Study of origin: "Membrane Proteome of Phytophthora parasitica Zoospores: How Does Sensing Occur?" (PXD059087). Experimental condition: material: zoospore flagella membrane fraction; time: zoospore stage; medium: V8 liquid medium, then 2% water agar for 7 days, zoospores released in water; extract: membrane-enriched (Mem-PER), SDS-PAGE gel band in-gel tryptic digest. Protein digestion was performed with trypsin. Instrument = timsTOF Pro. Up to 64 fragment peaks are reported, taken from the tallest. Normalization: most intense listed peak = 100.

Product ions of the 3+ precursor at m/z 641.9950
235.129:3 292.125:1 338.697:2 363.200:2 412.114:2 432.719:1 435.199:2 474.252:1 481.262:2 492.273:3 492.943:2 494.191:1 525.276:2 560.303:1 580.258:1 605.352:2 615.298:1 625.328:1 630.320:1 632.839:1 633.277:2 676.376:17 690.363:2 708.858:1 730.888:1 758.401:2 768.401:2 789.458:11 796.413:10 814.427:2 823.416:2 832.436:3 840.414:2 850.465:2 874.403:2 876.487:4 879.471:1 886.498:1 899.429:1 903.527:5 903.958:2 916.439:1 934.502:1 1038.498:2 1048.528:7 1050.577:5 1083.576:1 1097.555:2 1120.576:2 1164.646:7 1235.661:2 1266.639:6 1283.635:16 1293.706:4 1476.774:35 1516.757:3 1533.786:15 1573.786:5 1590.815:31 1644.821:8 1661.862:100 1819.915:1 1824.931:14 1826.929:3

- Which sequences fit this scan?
  VYAGGPSGANFNLALHHAK
Reliability: probable

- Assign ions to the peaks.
  1661.862	y17
1476.774	y14
1590.815	y16
676.376	y6
1533.786	y15
1824.931	y18
789.458	y7
1644.821	y17-NH3
1164.646	y10
903.527	y8
1573.786	y16-NH3
1050.577	y9
492.273	y4
1516.757	y15-NH3
690.363	y13++
1235.661	y11
605.352	y5
874.403	b10
758.401	y15-H2O++
338.697	y6++
903.958	y18-H2O++
886.498	y8-NH3

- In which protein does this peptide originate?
  dolichyl-diphosphooligosaccharide--protein glycotransferase (L916_03922, W2JKP0), residues 785 to 803; it is shared, with other genes numbering 2.

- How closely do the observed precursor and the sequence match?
  The calculated m/z is 641.9990, so the error is -6.2 ppm.

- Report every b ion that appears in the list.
  b10.